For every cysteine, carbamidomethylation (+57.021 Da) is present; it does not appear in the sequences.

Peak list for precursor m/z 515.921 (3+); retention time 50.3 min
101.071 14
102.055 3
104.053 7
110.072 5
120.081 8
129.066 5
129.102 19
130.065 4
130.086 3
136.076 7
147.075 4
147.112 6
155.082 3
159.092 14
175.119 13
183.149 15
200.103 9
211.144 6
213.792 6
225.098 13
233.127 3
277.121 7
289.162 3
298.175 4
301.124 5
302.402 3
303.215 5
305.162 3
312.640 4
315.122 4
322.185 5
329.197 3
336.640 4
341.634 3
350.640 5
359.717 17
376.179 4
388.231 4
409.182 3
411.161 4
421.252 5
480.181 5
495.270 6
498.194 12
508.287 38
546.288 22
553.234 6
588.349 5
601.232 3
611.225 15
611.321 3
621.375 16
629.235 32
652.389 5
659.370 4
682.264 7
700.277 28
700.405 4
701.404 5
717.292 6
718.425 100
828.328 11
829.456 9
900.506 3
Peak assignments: 718.425 = y6 | 508.287 = y4 | 629.235 = b6 | 700.277 = b7 | 359.717 = y6++ | 621.375 = y5 | 611.225 = b6-H2O | 183.149 = int(PL-CO) | 101.071 = imm(Q) | 225.098 = b2 | 175.119 = y1 | 498.194 = b5 | 828.328 = b8 | 829.456 = y7-NH3 | 200.103 = int(AQ) | 120.081 = imm(F) | 682.264 = b7-H2O | 104.053 = imm(M) | 211.144 = int(PL) | 480.181 = b5-H2O | 421.252 = y3 | 110.072 = imm(H) | 350.640 = b7++ | 701.404 = y6-NH3 | 322.185 = y2 | 411.161 = b4 | 315.122 = b6++ | 700.405 = y6-H2O | 298.175 = int(PLS) | 341.634 = b7-H2O++ | 305.162 = y2-NH3 | 900.506 = y8-NH3 | 102.055 = imm(E)
Suggested sequence: SHGESMAQPLSVFR, firm, 99%
Mods: none | Elemental formula: C66H104N20O21S | Theoretical neutral mass: 1544.7406 Da | Cleavages seen: 11 of 13 | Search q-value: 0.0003 | Protein: Cartilage acidic protein 1 (CRTAC1, Q9NQ79) | Position in protein: 423-436 | Taxon: Homo sapiens | Order taken from the database: S1-H2, G3-E4

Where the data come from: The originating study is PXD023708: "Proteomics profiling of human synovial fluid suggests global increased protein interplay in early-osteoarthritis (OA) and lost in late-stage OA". Source organism: Homo sapiens. Sample conditions: material: synovial fluid; clinical group: knee osteoarthritis. Cleavage enzyme: trypsin. MS/MS on Q Exactive HF-X, fragmentation by HCD.